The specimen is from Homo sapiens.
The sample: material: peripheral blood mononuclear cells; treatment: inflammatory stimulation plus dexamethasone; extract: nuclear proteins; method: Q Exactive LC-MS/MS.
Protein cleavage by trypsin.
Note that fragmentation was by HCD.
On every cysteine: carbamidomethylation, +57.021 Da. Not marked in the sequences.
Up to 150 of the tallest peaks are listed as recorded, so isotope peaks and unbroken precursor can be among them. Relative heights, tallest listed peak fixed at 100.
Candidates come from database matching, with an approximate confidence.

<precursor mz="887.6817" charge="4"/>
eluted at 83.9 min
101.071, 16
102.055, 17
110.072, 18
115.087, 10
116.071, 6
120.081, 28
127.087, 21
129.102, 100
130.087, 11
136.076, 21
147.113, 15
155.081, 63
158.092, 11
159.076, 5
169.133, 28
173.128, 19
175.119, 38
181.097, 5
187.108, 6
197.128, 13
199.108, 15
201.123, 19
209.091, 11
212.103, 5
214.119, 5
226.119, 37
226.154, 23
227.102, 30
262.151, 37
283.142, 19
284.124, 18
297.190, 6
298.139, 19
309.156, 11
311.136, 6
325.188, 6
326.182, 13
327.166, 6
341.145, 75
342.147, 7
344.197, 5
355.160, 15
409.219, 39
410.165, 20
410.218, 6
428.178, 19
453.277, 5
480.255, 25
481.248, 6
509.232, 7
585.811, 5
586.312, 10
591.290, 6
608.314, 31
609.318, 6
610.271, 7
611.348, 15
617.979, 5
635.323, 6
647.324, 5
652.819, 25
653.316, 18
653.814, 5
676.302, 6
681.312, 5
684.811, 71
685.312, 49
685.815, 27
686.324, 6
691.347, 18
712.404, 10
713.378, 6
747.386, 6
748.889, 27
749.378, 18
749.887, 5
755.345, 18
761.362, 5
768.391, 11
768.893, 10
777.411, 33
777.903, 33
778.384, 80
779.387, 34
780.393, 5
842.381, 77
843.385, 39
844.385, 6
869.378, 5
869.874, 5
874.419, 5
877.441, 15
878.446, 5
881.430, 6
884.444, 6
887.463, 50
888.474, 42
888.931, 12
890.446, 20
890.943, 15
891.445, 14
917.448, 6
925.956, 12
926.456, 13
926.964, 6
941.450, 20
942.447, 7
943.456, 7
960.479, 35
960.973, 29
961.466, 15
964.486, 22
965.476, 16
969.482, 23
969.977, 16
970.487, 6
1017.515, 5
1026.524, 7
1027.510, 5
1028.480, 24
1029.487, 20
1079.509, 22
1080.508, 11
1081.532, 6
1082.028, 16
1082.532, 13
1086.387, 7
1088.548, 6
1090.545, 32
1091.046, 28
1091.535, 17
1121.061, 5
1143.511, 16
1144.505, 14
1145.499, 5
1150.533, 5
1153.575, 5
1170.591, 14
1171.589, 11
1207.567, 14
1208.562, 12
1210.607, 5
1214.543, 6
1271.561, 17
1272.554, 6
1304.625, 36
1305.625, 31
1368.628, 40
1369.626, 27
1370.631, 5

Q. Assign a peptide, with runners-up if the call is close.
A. GTKGPGITGTKGDPTGAGPEASLEPGADSVSM(+15.99)QAFSR
Probability correct: 99%

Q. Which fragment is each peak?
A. 175.119 -> y1, 262.151 -> y2, 409.219 -> y3, 480.255 -> y4, 608.314 -> y5, 755.345 -> y6, 842.381 -> y7, 941.450 -> y8, 1028.480 -> y9, 1143.511 -> y10, 1214.543 -> y11, 1271.561 -> y12, 1368.628 -> y13, 684.811 -> y13^2, 159.076 -> b2, 344.197 -> b4, 611.348 -> b7, 712.404 -> b8, 585.811 -> b13^2, 713.378 -> b16^2, 748.889 -> b17^2, 777.411 -> b18^2, 890.446 -> b20^2, 925.956 -> b21^2, 969.482 -> b22^2, 1090.545 -> b24^2, 158.092 -> y1-NH3, 591.290 -> y5-NH3, 691.347 -> y6-CH4SO, 778.384 -> y7-CH4SO, 964.486 -> y9-CH4SO, 1079.509 -> y10-CH4SO, 1207.567 -> y12-CH4SO, 1304.625 -> y13-CH4SO, 652.819 -> y13-CH4SO^2, 676.302 -> y13-NH3^2, 326.182 -> b4-H2O, 327.166 -> b4-NH3, 1153.575 -> b13-NH3, 768.391 -> b18-H2O^2, 881.430 -> b20-H2O^2, 917.448 -> b21-NH3^2, 960.479 -> b22-H2O^2, 1017.515 -> b23-NH3^2, 1081.532 -> b24-H2O^2, 1082.028 -> b24-NH3^2, 127.087 -> internal GP-CO, 155.081 -> internal GP, 173.128 -> internal SL-CO, 181.097 -> internal PT-H2O, 187.108 -> internal SV, 199.108 -> internal PT, 201.123 -> internal SL, 209.091 -> internal PE-H2O, 212.103 -> internal GPG, 226.119 -> internal AGP, 227.102 -> internal PE, 284.124 -> internal GPE, 298.139 -> internal PEA, 325.188 -> internal GPGI, 341.145 -> internal PGAD, 355.160 -> internal AGPE, 428.178 -> internal PGADS, 101.071 -> imm Q, 102.055 -> imm E, 120.081 -> imm F, 342.147 -> internal PGAD isotope, 410.218 -> y3 isotope, 609.318 -> y5 isotope, 653.316 -> y13-CH4SO^2 isotope, 653.814 -> y13-CH4SO^2 2nd isotope, 685.312 -> y13^2 isotope, 685.815 -> y13^2 2nd isotope, 768.893 -> b18-H2O^2 isotope, 779.387 -> y7-CH4SO isotope, 780.393 -> y7-CH4SO 2nd isotope, 843.385 -> y7 isotope, 844.385 -> y7 2nd isotope, 890.943 -> b20^2 isotope, 891.445 -> b20^2 2nd isotope, 926.456 -> b21^2 isotope, 926.964 -> b21^2 2nd isotope, 942.447 -> y8 isotope, 943.456 -> y8 2nd isotope, 960.973 -> b22-H2O^2 isotope, 961.466 -> b22-H2O^2 2nd isotope, 969.977 -> b22^2 isotope, 970.487 -> b22^2 2nd isotope, 1029.487 -> y9 isotope, 1080.508 -> y10-CH4SO isotope, 1082.532 -> b24-NH3^2 isotope, 1091.046 -> b24^2 isotope, 1144.505 -> y10 isotope, 1145.499 -> y10 2nd isotope, 1208.562 -> y12-CH4SO isotope, 1272.554 -> y12 isotope, 1305.625 -> y13-CH4SO isotope, 1369.626 -> y13 isotope, 1370.631 -> y13 2nd isotope

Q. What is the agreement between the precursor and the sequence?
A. Against the calculated m/z of 887.6797, the error is +2.3 ppm.